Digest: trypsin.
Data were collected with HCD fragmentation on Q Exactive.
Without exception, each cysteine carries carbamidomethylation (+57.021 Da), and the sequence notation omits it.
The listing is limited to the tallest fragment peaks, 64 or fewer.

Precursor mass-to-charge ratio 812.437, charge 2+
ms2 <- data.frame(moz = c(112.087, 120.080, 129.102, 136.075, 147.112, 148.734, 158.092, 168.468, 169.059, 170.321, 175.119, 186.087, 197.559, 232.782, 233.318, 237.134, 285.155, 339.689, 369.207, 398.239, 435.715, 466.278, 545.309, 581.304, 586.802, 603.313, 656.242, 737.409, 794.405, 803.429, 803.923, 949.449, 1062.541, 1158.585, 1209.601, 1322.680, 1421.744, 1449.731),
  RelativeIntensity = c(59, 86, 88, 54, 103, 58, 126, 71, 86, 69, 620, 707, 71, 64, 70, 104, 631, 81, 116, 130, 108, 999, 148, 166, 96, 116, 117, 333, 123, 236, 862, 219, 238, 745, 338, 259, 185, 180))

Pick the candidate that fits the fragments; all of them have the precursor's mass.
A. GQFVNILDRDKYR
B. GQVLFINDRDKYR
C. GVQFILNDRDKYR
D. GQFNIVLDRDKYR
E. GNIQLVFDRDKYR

B: GQVLFINDRDKYR.

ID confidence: near certain, 99%
Interpreted peaks:
  175.119 y1
  466.278 y3
  581.304 y4
  737.409 y5
  186.087 b2
  285.155 b3
  398.239 b4
  545.309 b5
  1158.585 b10
  1449.731 b12
  949.449 y7-NH3
  1062.541 y8-NH3
  1209.601 y9-NH3
  1322.680 y10-NH3
  1421.744 y11-NH3
  169.059 b2-NH3
  158.092 a2
  803.429 p-H2O++
  803.923 p-NH3++
  112.087 imm. R-NH3
  120.080 imm. F
  136.075 imm. Y